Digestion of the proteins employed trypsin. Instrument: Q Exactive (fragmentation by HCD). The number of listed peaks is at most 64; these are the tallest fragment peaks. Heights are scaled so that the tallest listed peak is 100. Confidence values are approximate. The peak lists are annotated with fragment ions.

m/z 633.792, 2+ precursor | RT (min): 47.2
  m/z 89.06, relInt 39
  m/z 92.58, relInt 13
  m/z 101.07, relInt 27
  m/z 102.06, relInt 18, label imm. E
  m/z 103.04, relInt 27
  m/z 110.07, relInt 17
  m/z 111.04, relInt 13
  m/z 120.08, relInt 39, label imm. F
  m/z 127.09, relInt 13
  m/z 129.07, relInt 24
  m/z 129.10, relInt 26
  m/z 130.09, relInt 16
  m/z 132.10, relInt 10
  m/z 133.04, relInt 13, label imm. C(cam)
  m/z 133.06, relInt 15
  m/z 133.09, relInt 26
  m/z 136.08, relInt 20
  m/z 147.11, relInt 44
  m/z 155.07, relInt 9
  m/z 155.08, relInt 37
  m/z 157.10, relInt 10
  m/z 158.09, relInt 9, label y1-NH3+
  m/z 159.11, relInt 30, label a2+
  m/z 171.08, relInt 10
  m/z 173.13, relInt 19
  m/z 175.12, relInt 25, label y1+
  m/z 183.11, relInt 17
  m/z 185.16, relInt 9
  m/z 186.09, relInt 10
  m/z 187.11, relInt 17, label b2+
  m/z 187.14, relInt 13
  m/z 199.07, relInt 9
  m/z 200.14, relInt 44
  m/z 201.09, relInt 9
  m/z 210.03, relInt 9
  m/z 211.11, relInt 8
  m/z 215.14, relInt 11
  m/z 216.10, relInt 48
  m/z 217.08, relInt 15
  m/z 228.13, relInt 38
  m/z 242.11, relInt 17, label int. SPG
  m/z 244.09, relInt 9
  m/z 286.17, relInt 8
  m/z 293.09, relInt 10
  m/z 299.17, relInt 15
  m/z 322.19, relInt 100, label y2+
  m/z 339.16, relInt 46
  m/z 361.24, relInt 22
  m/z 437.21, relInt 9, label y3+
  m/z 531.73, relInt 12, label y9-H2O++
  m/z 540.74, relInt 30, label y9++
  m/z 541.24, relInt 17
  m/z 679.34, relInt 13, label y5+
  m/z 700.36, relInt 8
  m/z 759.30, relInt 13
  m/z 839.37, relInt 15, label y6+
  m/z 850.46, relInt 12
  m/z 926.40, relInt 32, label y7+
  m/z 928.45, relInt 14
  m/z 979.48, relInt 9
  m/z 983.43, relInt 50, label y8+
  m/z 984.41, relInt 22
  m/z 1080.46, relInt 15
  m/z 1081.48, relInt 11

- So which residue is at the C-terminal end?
  Arginine (R).

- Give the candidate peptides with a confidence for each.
  VSPGSC(cam)LEDFR, confident, 99%

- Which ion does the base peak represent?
  The m/z 322.19 peak is y2+, meaning the last 2 residues (FR), charge 1+.

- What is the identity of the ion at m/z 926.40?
  m/z 926.40 is due to y7+, that is, the last 7 residues (SCLEDFR), charge 1+.

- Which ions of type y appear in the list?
  y1, y2, y3, y5, y6, y7, y8 and y9.

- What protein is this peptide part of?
  Collagen alpha-2(IV) chain (COL4A2, P08572), residues 1641 to 1651; it is shared, with other genes numbering 1.